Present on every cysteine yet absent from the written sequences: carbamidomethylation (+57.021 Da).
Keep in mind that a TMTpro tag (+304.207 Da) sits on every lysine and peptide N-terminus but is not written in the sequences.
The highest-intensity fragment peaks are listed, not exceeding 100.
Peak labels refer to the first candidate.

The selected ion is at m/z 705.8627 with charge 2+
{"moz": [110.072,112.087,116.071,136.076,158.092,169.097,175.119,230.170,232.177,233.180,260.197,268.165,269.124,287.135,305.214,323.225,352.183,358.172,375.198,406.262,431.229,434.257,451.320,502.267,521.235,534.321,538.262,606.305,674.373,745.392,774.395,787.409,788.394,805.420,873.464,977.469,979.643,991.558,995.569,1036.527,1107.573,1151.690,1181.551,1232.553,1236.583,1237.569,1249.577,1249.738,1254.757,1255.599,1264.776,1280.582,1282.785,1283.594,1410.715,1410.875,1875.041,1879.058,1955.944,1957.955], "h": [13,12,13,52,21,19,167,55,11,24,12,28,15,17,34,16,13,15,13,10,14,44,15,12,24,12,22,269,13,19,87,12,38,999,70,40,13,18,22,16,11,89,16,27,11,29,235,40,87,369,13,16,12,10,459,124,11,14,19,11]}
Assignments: 175.12 -> y1; 375.20 -> y3; 538.26 -> y4; 805.42 -> y7; 977.47 -> y9; 434.26 -> b1; 606.31 -> b3; 774.40 -> b5; 873.46 -> b6; 1036.53 -> b7; 1107.57 -> b8; 158.09 -> y1-NH3; 287.14 -> y2-NH3; 358.17 -> y3-NH3; 521.24 -> y4-NH3; 787.41 -> y7-H2O; 788.39 -> y7-NH3; 406.26 -> a1; 1410.72 -> parent; 169.10 -> int. PA; 268.17 -> int. PAV; 431.23 -> int. PAVY; 502.27 -> int. PAVYA; 112.09 -> Imm-R-NH3; 136.08 -> Imm-Y; 305.21 -> cleaved tag
Putative IDs:
* EGDPAVYAER: near certain, 99%
PTMs: only the fixed ones
Molecular formula: C55[13C]7H96N14[15N]2O21
Share of listed intensity explained: 64%
Bonds covered: 7 of 9
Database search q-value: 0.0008

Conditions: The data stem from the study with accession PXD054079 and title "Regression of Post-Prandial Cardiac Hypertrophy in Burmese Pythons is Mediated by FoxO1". The sample is from Python bivittatus. Conditions of this sample: material: heart ventricle tissue; mixed: pooled feeding timepoints (TMT multiplex). Enzyme used for proteolysis: trypsin. Acquisition instrument: Q Exactive HF-X. Fragment m/z values are singly charged equivalents where a charge could be assigned, and as recorded otherwise.